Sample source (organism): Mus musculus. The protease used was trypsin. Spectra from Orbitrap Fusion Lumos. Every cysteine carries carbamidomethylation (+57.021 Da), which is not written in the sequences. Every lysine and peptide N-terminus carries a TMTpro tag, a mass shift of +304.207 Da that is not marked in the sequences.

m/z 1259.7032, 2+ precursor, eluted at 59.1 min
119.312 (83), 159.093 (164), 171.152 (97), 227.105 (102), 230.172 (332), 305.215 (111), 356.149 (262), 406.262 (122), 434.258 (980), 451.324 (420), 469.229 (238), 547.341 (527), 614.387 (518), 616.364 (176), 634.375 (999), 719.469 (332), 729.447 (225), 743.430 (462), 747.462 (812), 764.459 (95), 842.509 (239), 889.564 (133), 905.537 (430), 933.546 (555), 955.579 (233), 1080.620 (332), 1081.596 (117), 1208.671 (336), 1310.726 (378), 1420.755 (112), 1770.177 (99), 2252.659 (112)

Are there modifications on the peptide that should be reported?
No.

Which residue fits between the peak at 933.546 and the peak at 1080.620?
The gap amounts to 147.074; the matching residue is phenylalanine (F) at residue mass 147.068.

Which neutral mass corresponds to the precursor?
2517.392 Da, found by subtracting 1.00728 from the m/z and multiplying the difference by 2.

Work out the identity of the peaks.
159.093	immonium W
227.105	internal PE
305.215	cleaved tag
356.149	internal PEE
406.262	a1
434.258	b1
451.324	y1
469.229	internal PEEL
547.341	b2
614.387	y2
616.364	b3-H2O
634.375	b3
719.469	a4
729.447	b4-H2O
743.430	y3
747.462	b4
842.509	y4
933.546	b5
955.579	y5
1080.620	b6
1208.671	b7
1310.726	y8
1420.755	y9-H2O

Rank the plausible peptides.
- EISLWFQPEELVEYK [0.90]

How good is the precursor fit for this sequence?
The theoretical m/z is 1259.6899, which gives an error of +10.6 ppm.

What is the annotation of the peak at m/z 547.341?
m/z 547.341 corresponds to b2, i.e. the first 2 residues (EI), charge 1+.

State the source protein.
Nucleoside diphosphate kinase A (Nme1, P15532), residues 129 to 143.

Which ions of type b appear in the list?
b1, b2, b3, b4, b5, b6 and b7.